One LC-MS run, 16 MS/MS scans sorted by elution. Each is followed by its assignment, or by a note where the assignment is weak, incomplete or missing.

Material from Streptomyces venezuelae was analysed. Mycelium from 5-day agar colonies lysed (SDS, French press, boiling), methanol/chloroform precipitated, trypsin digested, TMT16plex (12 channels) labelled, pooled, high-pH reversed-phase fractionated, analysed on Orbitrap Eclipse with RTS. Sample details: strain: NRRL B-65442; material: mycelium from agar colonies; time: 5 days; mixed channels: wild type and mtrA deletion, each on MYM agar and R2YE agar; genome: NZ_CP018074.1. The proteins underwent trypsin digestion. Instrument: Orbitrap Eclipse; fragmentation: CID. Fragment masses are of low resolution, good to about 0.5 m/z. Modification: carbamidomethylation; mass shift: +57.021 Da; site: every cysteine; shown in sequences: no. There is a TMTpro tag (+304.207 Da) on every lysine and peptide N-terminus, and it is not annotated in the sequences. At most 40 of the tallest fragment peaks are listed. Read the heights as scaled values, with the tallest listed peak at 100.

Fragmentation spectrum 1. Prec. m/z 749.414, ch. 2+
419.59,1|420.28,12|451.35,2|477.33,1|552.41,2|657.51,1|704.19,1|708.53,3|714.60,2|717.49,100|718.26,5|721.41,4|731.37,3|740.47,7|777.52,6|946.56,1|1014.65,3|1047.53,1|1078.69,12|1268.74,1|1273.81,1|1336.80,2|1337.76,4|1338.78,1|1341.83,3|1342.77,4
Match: DGPM[+15.9949]PQTK, 99%
Formula: C52[13C]14H110N12[15N]4O20S
Protein: Elongation factor Tu (tuf, A0A5P2BKF2)
Protein's organism: Streptomyces venezuelae
Cleavage: one end was not made by the enzyme
Order taken from the database: P3-M4, P5-Q6
Assignments: b1 420.28, y1 451.35, b2 477.33, y2 552.41, b4 721.41, prec-H2O^2 740.47, y4 777.52, b6 946.56, b7 1047.53, y7 1078.69

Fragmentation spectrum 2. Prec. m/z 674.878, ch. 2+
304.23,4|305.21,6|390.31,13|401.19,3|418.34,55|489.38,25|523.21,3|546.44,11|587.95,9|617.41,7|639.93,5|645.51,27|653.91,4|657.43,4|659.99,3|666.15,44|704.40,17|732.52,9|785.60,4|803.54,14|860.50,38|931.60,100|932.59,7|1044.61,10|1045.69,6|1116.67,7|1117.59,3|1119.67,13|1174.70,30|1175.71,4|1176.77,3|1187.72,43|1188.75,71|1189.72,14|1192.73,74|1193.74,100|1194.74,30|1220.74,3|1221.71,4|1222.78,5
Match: LAGVSAQNER, 99%
Formula: C50[13C]7H98N16[15N]2O19
Protein: AAA ATPase forming ring-shaped complexes (arc, A0A5P2B8U5)
Protein's organism: Streptomyces venezuelae
Cleavage: one end was not made by the enzyme
Order taken from the database: L1-A2, G3-V4, A6-N8
Assignments: y2 304.23, a1 390.31, y3-NH3 401.19, b1 or y3 418.34, b2 489.38, b3 or y4 546.44, b4 645.51, prec-H2O^2 666.15, y6 704.40, b5 732.52, b6-H2O 785.60, b6 or y7 803.54, y8 860.50, y9 or b7 931.60, b8 1045.69, b9 1174.70, b9+i 1175.71

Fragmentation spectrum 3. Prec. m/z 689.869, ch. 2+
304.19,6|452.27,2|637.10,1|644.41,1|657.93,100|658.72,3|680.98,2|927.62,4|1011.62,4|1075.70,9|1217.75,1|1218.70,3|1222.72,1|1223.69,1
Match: M[+15.9949]PALVQDER, 55%
Assignments: y2 304.19, b1 452.27, prec-H2O^2 680.98, y8 927.62, b7 1075.70

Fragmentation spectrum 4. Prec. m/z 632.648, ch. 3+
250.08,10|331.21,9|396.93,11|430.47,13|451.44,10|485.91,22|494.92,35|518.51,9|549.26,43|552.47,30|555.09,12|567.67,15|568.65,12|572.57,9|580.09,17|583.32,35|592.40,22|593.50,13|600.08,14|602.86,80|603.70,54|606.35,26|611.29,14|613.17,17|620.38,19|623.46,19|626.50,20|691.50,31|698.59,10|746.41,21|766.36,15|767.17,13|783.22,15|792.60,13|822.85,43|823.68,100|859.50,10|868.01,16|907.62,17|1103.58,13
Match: TWVTDEFEHDGVR selected as M+1, 99%
Formula: C78[13C]7H124N20[15N]2O27
Order taken from the database: T1-V3, F7-E8, H9-D10, G11-R13
Assignments: y3 331.21, y7^2 430.47, y8-H2O^2 485.91, y8^2 494.92, y9^2 552.47, y5 583.32, b2 or b7^2 592.40, y10^2 602.86, prec-H2O^3 626.50, b3 691.50, b10^2 783.22, b4 792.60, y7 859.50, b5 907.62, y9 1103.58

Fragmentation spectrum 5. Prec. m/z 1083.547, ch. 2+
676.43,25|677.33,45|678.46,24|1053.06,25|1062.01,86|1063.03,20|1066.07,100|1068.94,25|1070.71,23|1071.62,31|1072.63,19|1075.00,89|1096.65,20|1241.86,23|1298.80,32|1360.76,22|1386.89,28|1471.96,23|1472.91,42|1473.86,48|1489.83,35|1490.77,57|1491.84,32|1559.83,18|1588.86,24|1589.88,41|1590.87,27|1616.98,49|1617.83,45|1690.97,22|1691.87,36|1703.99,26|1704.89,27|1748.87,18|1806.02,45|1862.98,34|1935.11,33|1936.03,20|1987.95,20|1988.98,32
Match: M[+15.9949]DETAEVTGPDTTLLPR, 50%; or GTSGSSSGGITYEVTGPFR selected as M+2, 10%
Different peptides fit this precursor.
Assignments (first sequence): y13-H2O^2 676.43, y10 1070.71, prec-H2O^2 1075.00, b7 1096.65, y12 1298.80

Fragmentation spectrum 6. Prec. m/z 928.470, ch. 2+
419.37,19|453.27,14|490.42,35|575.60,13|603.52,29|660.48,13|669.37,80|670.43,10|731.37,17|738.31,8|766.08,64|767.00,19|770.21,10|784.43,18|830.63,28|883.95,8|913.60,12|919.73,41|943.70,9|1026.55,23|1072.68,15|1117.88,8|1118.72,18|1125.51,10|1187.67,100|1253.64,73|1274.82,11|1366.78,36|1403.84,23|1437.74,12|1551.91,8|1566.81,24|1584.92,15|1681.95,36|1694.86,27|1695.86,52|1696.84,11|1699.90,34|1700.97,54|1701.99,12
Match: NAIGAVLEDSEYN[+0.9840]R, 99%
Formula: C73[13C]7H127N19[15N]2O29
Protein: Preprotein translocase subunit YajC (yajC, A0A5P2AY93)
Protein's organism: Streptomyces venezuelae
Order taken from the database: none
Assignments: b1 419.37, y3 453.27, b2 490.42, a3 575.60, b3 603.52, b4 660.48, y5 669.37, y5+i 670.43, y6 784.43, b6 830.63, y7 913.60, prec-H2O^2 919.73, b7 943.70, y8 1026.55, b8 1072.68, y9 1125.51, b9 1187.67, y11 1253.64, b10 1274.82, y12 1366.78, b11 1403.84, y13 1437.74, b12 1566.81, b13 1681.95

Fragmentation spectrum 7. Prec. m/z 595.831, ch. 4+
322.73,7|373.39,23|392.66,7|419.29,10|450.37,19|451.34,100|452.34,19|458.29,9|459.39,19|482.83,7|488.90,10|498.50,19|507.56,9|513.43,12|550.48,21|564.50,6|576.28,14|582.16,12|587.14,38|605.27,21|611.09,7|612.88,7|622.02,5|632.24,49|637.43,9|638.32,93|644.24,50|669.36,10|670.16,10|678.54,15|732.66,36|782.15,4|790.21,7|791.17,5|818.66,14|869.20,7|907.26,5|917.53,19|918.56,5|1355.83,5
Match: NPQTGDPIN[+0.9840]IPAGYSVK, 95%
Formula: C94[13C]14H172N22[15N]4O33
Protein: DNA-binding protein HU 1 (DEJ46_24765, A0A5P2AYE4)
Protein's organism: Streptomyces venezuelae
Order taken from the database: P2-Q3, P7-I8, P11-Y14
Assignments: b3^2 322.73, b4^2 373.39, b1 419.29, y1 451.34, y1+i 452.34, b6^2 459.39, y7^2 513.43, y2 550.48, b8^2 564.50, b9-H2O^2 612.88, b9^2 622.02, y3 637.43, b3 or b16^3 644.24, b10-H2O^2 669.36, b10^2 678.54, y11^2 732.66, b13-H2O^2 782.15, y12^2 790.21, y13^2 818.66, y14^2 869.20, b6 917.53, b6+i 918.56, b10 1355.83

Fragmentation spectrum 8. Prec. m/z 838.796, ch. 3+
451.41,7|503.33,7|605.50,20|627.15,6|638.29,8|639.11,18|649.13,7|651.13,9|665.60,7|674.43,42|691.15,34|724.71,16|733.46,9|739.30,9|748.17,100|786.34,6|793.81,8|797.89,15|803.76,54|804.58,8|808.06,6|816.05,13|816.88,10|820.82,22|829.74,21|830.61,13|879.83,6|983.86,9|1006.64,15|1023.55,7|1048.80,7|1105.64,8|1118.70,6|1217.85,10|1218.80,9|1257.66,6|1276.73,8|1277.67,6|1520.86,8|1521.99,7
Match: SLEENQLVTFDVTQGPK selected as M+1, 70%
Assignments: y1 451.41, b6^2 503.33, y3 605.50, y9^2 649.13, b9-H2O^2 651.13, b10-H2O^2 724.71, y4 or b10^2 733.46, b15^2 983.86, y7 1048.80, b7 1118.70, b8 1217.85, b8+i 1218.80

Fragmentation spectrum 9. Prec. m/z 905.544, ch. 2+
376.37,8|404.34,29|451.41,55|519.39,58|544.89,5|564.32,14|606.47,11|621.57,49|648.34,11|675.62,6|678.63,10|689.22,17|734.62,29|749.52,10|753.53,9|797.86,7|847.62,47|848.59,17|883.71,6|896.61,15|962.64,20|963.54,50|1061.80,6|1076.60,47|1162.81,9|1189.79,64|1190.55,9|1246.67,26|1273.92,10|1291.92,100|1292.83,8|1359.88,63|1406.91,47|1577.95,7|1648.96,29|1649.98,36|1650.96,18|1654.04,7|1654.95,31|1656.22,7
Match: VN[+0.9840]ETVDIIGIK, 99%
Formula: C69[13C]14H142N14[15N]4O25
Protein: Elongation factor Tu (tuf, A0A5P2BKF2)
Protein's organism: Streptomyces venezuelae
Order taken from the database: none
Assignments: a1 376.37, b1 404.34, y1 451.41, b2 519.39, y2 564.32, y3 621.57, b3 648.34, y4 734.62, b4 749.52, y5 847.62, b5 848.59, prec-H2O^2 896.61, y6 962.64, b6 963.54, y7 1061.80, b7 1076.60, y8 1162.81, b8 1189.79, b9 1246.67, y9-H2O 1273.92, y9 1291.92, y9+i 1292.83, b10 1359.88, y10 1406.91

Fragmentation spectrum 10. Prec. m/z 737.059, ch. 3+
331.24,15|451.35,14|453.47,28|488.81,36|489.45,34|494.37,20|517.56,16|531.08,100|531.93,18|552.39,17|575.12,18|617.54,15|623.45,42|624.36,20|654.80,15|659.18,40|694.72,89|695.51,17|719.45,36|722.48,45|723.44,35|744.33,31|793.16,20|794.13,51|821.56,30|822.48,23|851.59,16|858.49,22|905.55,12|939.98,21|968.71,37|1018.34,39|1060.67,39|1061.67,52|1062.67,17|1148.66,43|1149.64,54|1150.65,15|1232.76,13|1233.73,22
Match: VVTDWAGDPAAVVEYGVR selected as M+1, 99%
Formula: C94[13C]7H155N23[15N]2O30
Protein: Dehydratase (DEJ46_15935, A0A5P2AQP4)
Protein's organism: Streptomyces venezuelae
Order taken from the database: V1-D4, P9-A10, V13-E14, G16-R18
Assignments: y3 331.24, b5^2 453.47, y4 494.37, b7^2 517.56, y10^2 531.08, b8^2 575.12, y5 or b9^2 623.45, b10^2 659.18, b11^2 694.72, b4 719.45, y6 722.48, b12^2 744.33, y7 821.56, b5 905.55, b15^2 939.98, y10 1060.67, b8 1148.66, y12 1232.76

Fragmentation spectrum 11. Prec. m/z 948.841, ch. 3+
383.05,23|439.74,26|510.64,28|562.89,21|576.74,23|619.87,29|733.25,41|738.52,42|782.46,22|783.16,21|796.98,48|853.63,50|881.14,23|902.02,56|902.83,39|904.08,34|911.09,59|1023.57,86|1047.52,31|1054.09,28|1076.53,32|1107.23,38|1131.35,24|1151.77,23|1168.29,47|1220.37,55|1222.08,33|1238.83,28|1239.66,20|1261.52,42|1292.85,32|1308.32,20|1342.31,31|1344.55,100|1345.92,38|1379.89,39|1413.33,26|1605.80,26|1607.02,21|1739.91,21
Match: DKGELSPEQIDWVIDAYTR selected as M+1, 90%
Formula: C115[13C]14H201N27[15N]4O40
Protein: Thymidine phosphorylase (DEJ46_14750, A0A5P2APJ8)
Protein's organism: Streptomyces venezuelae
Order taken from the database: D1-L5, P7-E8, W12-V13, I14-R19
Assignments: b5^2 576.74, b6^2 619.87, b8^2 733.25, y6 738.52, b9^2 796.98, b10^2 853.63, b11^2 911.09, y8 1023.57, b5 1151.77, b6 1238.83, b6+i 1239.66, y11 1379.89, y13 1605.80

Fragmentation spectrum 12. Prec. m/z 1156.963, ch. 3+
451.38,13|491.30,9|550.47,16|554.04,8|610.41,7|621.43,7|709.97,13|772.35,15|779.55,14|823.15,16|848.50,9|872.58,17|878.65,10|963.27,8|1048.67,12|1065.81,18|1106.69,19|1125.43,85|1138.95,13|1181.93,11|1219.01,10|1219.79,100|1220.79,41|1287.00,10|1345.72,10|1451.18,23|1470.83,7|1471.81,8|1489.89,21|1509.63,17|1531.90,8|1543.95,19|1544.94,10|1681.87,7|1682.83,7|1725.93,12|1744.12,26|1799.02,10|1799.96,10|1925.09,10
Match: DTLATSAAALPQVPEESQFETVVGTAVK selected as M+1, 85%
Formula: C141[13C]14H253N33[15N]4O51
Protein: Sugar ABC transporter substrate-binding protein (DEJ46_00410, A0A5P2AI00)
Protein's organism: Streptomyces venezuelae
Order taken from the database: D1-A9, P11-V13, P14-V22, G24-T25
Assignments: y1 451.38, y2 550.47, b9^2 554.04, b10^2 610.41, y3 621.43, y5 779.55, y6 878.65, y15^2 963.27, b18-H2O^2 1048.67, b9 1106.69, y18^2 1125.43, y19^2 1181.93, b10 1219.79, b10+i 1220.79, b22-H2O^2 1287.00, b27^2 1509.63, b13 1543.95, b13+i 1544.94, y13-NH3 1681.87, y13-NH3+i 1682.83, y15 1925.09

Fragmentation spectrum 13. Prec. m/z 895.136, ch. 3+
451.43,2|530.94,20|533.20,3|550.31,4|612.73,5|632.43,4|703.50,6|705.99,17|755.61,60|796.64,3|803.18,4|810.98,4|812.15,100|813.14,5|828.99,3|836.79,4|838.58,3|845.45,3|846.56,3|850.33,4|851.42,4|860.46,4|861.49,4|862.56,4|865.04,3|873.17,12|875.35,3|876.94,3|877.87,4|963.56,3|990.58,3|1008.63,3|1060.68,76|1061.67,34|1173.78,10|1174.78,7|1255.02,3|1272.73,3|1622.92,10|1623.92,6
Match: EDLAAGFESGEVLPPYGISIASR selected as M+1, 90%
Formula: C114[13C]7H189N27[15N]2O39
Protein: NAD(+) diphosphatase (DEJ46_13155, A0A5P2B877)
Protein's organism: Streptomyces venezuelae
Order taken from the database: E1-G6, E8-E11, P15-Y16, G17-R23
Assignments: y10^2 530.94, y7 703.50, b11^2 705.99, b12^2 755.61, b13-H2O^2 803.18, b13^2 812.15, y16-H2O^2 828.99, b14-H2O^2 851.42, b14^2 860.46, b6 861.49, y9 963.56, b7 1008.63, y10 1060.68, y10+i 1061.67, y11 1173.78, y11+i 1174.78, y12 1272.73, b13 1622.92, b13+i 1623.92

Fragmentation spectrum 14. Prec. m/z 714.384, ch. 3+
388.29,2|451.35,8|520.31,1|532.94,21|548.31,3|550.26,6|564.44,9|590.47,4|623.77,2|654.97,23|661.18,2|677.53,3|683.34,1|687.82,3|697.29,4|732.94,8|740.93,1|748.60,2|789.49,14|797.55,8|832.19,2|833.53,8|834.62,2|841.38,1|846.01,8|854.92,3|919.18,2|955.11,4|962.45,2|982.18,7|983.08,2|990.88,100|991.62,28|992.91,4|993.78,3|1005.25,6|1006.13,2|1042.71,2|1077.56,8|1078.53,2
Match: NEIGDEDFFAILK plus a sodium ion in place of a proton (+21.982 Da), site not determined, 90%
Protein: Aminopeptidase N (DEJ46_06865, A0A5P2APP7)
Protein's organism: Streptomyces venezuelae
Assignments: y1 451.35, b2 548.31, b7^2 550.26, y2 564.44, y7^2 590.47, b8^2 623.77, y8^2 654.97, y3 677.53, b9^2 697.29, y4 748.60, b11^2 789.49, y11^2 797.55, b5 833.53, b5+i 834.62, b12^2 846.01, b6 962.45, y6 1042.71

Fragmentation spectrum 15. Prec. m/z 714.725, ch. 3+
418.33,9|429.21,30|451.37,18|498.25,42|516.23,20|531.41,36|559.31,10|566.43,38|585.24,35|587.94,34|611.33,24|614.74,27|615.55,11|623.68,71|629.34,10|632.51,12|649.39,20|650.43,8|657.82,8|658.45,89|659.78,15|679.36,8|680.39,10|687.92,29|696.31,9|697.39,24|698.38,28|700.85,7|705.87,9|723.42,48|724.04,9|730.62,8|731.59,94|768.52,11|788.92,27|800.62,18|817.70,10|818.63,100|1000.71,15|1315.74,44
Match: DTQIGELIAEAMDK, 90%
Formula: C80[13C]14H158N18[15N]4O31S
Protein: Chaperonin GroEL (groL, A0A5P2AT64)
Protein's organism: Streptomyces venezuelae
Cleavage: one end was not made by the enzyme
Order taken from the database: D1-Q3, I4-L7
Assignments: y1 451.37, b7^2 531.41, y2 566.43, b8^2 587.94, b9^2 623.68, b3 649.39, b3+i 650.43, y3-NH3 680.39, b10^2 687.92, y3 697.39, b11^2 723.42, y4 768.52, b12^2 788.92

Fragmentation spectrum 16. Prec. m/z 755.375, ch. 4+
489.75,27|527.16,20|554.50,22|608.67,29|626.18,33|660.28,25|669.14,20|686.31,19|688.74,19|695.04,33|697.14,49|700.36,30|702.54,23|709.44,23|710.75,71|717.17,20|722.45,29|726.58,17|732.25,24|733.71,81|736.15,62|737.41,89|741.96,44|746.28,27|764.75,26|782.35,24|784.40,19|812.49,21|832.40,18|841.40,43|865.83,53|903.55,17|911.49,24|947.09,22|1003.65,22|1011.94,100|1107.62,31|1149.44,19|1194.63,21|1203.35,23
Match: FSADGTIGANVGATGSLSPVDYNATDGR selected as M+1, 85%
Formula: C122[13C]7H202N34[15N]2O47
Protein: Amine oxidase (DEJ46_08910, A0A5P2AQR5)
Protein's organism: Streptomyces venezuelae
Order taken from the database: F1-G5, T6-I7, G8-A13, G15-L17, P19-V20, D21-R28
Assignments: y10^2 554.50, y14^2 726.58, b13^2 733.71, b5 782.35, b14^2 784.40, y16^2 or b15^2 812.49, b17-H2O^2 903.55, y8 911.49, y21^2 1011.94, y10 1107.62, y11 1194.63